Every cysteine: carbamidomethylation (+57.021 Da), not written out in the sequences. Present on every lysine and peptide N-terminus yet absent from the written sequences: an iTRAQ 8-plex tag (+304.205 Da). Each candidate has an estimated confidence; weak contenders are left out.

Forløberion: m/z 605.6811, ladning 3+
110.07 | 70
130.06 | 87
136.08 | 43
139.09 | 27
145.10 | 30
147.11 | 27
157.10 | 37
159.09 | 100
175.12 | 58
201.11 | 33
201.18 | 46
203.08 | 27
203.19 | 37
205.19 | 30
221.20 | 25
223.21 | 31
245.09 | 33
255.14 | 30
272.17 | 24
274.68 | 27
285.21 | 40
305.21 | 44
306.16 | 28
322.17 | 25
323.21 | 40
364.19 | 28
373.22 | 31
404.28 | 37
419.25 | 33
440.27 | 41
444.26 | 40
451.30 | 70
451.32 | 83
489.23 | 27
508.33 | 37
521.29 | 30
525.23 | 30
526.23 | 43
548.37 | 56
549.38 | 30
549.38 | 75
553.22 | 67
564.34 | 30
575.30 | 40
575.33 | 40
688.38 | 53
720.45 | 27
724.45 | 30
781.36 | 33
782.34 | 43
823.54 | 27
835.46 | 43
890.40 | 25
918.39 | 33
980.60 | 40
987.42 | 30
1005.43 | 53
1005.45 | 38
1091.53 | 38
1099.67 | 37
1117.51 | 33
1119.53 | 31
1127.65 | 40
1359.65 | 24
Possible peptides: {"RVVYSAFLMATPR": "99%"}
Modified residues: only the fixed ones
Precursor mass error: +1.9 ppm
Explained intensity: 20%
Cleavages seen: 7 of 12
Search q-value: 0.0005
Taxon: Felis catus
Interpreted peaks: 136.08: immonium Y, 175.12: y1, 255.14: y2-NH3, 272.17: y2, 305.21: intact tag, 373.22: y3, 444.26: y4, 564.34: b7++, 575.30: y5, 688.38: y6, 835.46: y7, 980.60: b6, 1127.65: b7

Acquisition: Species: Felis catus. The sample: time: 7 days post-infection. For digestion, trypsin was used. Note that the instrument was TripleTOF 5600.